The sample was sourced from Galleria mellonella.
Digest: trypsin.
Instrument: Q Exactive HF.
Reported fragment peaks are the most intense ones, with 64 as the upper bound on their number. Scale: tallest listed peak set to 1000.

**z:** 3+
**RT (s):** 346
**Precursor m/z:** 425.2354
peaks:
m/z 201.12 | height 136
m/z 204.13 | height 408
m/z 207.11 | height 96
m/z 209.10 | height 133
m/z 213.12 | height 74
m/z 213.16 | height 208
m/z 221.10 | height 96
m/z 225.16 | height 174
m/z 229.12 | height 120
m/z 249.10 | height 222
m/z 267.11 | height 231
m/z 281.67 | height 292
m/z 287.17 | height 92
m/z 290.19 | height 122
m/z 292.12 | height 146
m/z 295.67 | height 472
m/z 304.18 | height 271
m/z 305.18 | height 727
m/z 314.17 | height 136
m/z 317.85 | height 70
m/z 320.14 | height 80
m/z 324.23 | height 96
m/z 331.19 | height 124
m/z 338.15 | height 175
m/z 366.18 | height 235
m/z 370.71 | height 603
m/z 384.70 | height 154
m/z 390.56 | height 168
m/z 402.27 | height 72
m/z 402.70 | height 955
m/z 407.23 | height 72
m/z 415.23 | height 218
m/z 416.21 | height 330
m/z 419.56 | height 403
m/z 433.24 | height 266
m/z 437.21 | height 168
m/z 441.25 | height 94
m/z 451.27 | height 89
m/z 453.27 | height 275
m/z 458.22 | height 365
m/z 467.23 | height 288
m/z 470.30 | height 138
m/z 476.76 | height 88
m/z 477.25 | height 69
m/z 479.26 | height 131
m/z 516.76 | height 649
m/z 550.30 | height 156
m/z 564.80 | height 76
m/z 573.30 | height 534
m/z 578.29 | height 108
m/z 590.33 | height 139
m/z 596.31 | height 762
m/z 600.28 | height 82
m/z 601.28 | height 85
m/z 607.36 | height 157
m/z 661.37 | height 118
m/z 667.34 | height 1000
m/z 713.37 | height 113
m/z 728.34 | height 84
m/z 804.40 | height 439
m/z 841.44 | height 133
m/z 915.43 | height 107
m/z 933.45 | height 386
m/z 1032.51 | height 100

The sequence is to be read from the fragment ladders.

For the precursor at m/z 425.2354 in charge state 3+, the neutral mass is 1272.684 Da.

y-ion ladder, read starting at the C-terminus, from H2O plus a proton (19.018):
y2 204.13: +185.11 = maybe G + K; order not shown
y3 305.18: +101.05 = T
y4 433.24: +128.06 = Q
y5 596.31: +163.07 = Y
y6 667.34: +71.03 = A
y7 804.40: +137.06 = H
y8 933.45: +129.05 = E
y9 1032.51: +99.06 = V
Taking the last y ion from MH+ leaves 241.18 = maybe K + L/I; order not shown

b ladder, read from the N-terminal end, beginning with a proton (1.007):
b 470.30: +469.29 = residues not identified by this step
b 607.36: +137.06 = H

These singly charged ions give only part of the sequence: [gap 241.18]VEHAYQT[gap 185.11].

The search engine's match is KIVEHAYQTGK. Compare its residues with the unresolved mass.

Gap 241.18 -> KI (241.179)
Gap 185.11 -> GK (185.116)
Total: 1272.683 Da calculated, 1272.684 Da from the precursor.

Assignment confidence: firm
Fragment ions:
internal VE-CO	201.12
y2	204.13
internal HA	209.10
internal IV	213.16
b2-NH3	225.16
internal VE	229.12
internal EH-H2O	249.10
internal EH	267.11
y3-H2O	287.17
b5-NH3^2	295.67
b5^2	304.18
y3	305.18
internal EHA-H2O	320.14
b3-NH3	324.23
b6-NH3^2	331.19
internal EHA	338.15
internal VEH	366.18
y7^2	402.70
y4-H2O	415.23
y4-NH3	416.21
prec-NH3^3	419.56
y4	433.24
internal VEHA	437.21
b4-NH3	453.27
y8-H2O^2	458.22
y8^2	467.23
b4	470.30
internal IVEH	479.26
y9^2	516.76
y10^2	573.30
y5-H2O	578.29
b5-NH3	590.33
y5	596.31
b5	607.36
b6-NH3	661.37
y6	667.34
y7	804.40
y8-H2O	915.43
y8	933.45
y9	1032.51